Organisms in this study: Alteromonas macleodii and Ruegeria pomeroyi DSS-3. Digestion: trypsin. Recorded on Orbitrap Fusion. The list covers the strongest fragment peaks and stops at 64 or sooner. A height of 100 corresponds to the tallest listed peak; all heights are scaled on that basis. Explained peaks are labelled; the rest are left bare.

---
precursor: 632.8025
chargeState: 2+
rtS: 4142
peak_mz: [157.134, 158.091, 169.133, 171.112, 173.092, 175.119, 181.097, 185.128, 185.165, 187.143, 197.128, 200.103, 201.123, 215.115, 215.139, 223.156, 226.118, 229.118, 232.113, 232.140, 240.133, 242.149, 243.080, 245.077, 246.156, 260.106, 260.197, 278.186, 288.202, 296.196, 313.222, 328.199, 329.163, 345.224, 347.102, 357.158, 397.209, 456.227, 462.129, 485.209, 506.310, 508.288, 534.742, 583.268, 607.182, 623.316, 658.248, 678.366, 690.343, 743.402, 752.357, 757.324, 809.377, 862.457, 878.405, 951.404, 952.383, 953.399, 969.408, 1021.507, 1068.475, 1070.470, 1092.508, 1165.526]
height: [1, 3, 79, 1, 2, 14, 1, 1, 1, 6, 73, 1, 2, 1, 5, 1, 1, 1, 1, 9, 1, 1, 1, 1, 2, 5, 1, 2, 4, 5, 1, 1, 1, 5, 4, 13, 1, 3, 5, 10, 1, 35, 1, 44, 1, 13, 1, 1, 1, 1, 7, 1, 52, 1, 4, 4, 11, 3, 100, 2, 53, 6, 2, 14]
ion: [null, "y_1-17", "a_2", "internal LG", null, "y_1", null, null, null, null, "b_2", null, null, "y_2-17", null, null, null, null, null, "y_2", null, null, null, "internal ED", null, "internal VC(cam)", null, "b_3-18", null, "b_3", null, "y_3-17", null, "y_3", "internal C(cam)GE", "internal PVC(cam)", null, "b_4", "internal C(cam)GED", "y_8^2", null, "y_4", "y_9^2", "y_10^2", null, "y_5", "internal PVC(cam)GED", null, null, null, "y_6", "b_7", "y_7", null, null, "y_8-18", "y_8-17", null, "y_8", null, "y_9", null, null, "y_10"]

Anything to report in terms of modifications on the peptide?
Yes, this peptide carries carbamidomethylation on C4.

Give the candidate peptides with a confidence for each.
VPVC(cam)GEDYLGR
Posterior probability: 99%

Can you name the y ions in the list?
y1, y2, y3, y4, y5, y6, y7, y8, y9 and y10.

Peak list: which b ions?
b2, b3, b4 and b7.

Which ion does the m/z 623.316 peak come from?
For m/z 623.316, the assignment is y_5: the last 5 residues (DYLGR), charge 1+.

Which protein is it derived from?
Uncharacterized protein YifB (comM, Q5LWE0, Ruegeria pomeroyi), residues 361 to 371.